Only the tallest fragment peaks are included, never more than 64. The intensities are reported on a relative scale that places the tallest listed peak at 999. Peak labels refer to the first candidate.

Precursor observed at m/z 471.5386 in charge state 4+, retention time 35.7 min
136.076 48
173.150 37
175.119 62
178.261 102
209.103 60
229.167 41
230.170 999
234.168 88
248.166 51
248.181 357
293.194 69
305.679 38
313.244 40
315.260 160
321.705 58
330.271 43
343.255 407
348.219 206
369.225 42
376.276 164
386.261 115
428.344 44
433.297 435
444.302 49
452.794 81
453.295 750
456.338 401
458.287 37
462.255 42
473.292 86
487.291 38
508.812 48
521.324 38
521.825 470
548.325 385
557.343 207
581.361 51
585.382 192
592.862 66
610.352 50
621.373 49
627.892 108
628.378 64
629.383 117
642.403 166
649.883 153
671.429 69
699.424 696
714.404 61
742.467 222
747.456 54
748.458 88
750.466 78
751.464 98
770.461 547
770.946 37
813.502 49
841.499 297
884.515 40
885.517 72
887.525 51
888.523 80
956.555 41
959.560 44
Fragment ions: intact tag at 230.17, y4^2 at 453.30, b5 at 699.42, b6 at 770.46, y5^2 at 521.83, y2 at 433.30, b1 at 343.26, b2 at 456.34, y3 at 548.33, b7 at 841.50, a6 at 742.47, y6^2 at 557.34, y5^3 at 348.22, b3 at 585.38, b4 at 642.40, y1 at 376.28, a1 at 315.26, y9^2 at 649.88, internal K[TMT6plex]D at 473.29, a5 at 671.43, y7^2 at 592.86, p^3 at 628.38, y10^2 at 714.40, internal AH at 209.10, internal HK[TMT6plex]D at 610.35, y8^2 at 621.37, a7 at 813.50, a2 at 428.34, y11^2 at 770.95
Peptide call: [TMT6plex]-IIEGGAAHK[TMT6plex]DGK[TMT6plex]
Conf.: 0.99
Modified residues: a TMT 6/10/11-plex tag on the N-terminus, a TMT 6/10/11-plex tag on K9 and a TMT 6/10/11-plex tag on K12 | Elemental formula: C75[13C]12H146N19[15N]3O23 | Calculated monoisotopic mass: 1882.1245 Da | Mass error: +0.4 ppm | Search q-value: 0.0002 | Observed mass: 1882.125 Da | Residues the ladder does not order: none

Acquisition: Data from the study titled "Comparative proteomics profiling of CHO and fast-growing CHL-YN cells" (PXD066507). The biological material was derived from Cricetulus griseus. Proteolysis was carried out with trypsin. Acquired on Orbitrap Fusion Lumos with HCD.